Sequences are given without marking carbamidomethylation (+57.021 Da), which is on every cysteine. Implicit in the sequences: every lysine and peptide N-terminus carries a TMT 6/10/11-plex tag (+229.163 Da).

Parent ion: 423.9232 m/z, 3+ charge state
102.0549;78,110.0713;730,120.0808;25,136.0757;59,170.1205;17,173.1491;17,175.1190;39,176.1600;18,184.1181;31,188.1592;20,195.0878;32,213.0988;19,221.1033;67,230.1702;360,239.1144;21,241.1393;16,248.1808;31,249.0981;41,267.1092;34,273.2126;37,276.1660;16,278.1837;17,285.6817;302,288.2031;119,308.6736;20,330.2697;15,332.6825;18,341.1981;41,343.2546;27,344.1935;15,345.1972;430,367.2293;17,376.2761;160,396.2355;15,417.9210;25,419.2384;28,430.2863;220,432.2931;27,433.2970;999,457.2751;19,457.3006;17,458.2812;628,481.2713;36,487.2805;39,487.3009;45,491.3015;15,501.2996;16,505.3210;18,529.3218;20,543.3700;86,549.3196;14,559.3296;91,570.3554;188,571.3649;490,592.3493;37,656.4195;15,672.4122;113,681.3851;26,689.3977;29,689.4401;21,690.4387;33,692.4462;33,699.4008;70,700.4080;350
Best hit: DLLEHGK, 0.99
Modified residues: only the fixed ones
Calculated monoisotopic mass: 1268.7494 Da
Precursor mass error: -1.3 ppm
Explained intensity: 82%
Bonds covered: 6 of 6
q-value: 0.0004
Protein: Junctional sarcoplasmic reticulum protein 1 (Jsrp1, Q3MI48)
Observed mass: 1268.748 Da
Order not fixed by the main ion series: none
Peaks accounted for: 433.2970 [y2], 110.0713 [imm(H)], 458.2812 [b2], 571.3649 [b3], 345.1972 [b1], 230.1702 [intact tag], 700.4080 [b4], 285.6817 [y3++], 430.2863 [a2], 570.3554 [y3], 376.2761 [y1], 672.4122 [a4], 543.3700 [a3], 102.0549 [imm(E)], 699.4008 [y4], 249.0981 [int EH-H2O], 341.1981 [y4-H2O++], 267.1092 [int EH], 195.0878 [int HG], 419.2384 [b5++], 681.3851 [y4-H2O], 417.9210 [prec-H2O+++], 239.1144 [int EH-CO]

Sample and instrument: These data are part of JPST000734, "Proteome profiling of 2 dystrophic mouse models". organism=Mus musculus. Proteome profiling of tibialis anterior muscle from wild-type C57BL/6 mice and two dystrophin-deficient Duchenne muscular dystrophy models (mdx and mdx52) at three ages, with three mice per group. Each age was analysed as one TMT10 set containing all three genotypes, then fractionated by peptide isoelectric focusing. Conditions of this sample: strain: C57BL/6 background; material: tibialis anterior muscle; health: mixed: healthy and Duchenne muscular dystrophy models; time: 16 weeks of age; multiplexed genotypes: wild type, mdx, mdx52 (3 mice each). Digested with trypsin. Spectra were acquired by HCD fragmentation; the instrument was Q Exactive.